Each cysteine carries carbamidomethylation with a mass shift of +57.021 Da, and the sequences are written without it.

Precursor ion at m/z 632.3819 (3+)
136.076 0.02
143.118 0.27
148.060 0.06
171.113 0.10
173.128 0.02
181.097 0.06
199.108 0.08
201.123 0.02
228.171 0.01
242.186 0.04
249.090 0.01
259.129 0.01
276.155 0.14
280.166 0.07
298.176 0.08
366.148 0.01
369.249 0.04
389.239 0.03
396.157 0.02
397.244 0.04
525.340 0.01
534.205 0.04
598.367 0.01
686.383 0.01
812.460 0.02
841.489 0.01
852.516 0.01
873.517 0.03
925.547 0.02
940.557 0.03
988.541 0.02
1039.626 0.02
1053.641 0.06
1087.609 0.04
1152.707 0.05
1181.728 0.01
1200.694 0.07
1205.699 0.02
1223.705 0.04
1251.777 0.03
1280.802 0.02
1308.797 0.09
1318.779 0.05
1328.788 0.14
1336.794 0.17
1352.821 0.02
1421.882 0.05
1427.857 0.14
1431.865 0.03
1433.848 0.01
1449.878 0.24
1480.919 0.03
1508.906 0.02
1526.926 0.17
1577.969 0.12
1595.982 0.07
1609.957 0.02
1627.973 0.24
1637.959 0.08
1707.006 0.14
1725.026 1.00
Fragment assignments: 148.060 y1 +E; 276.155 y2 +K; 389.239 y3 +L; 873.517 y7; 988.541 y8 +D; 1087.609 y9 +V; 1200.694 y10 +L; 1328.788 y11 +K; 1427.857 y12 +V; 1526.926 y13 +V; 1627.973 y14 +T; 1725.026 y15 +P; 171.113 b2 +GL; 259.129 y2-NH3; 1508.906 y13-H2O; 1609.957 y14-H2O; 1707.006 y15-H2O; 143.118 a2; 173.128 internal-TV-CO; 181.097 internal-PT-H2O; 199.108 internal-PT; 201.123 internal-TV; 228.171 internal-VK; 242.186 internal-KL; 280.166 internal-PTV-H2O; 298.176 internal-PTV; 397.244 internal-PTVV; 525.340 internal-PTVVK
Rank 1: GLPTVVKLVDRNTLLKE (confidence 99%)
Modified residues: none; Error: -0.7 ppm; Share of listed intensity explained: 68%; Cleavages seen: 12 of 16; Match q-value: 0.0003; Observed mass: 1894.124 Da; Residues the ladder does not order: G1-L2, R11-L14

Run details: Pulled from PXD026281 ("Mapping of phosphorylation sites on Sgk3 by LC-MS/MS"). The sample derives from Homo sapiens. Recorded for this sample: strain: HEK 293T cells (expression host); material: purified recombinant Sgk3 protein; extract: GluC digest. The digest was prepared with Glu-C. Which instrument? Q Exactive. Peaks come from MaxQuant's processed lists, in which most multiply charged fragments are given as 1+.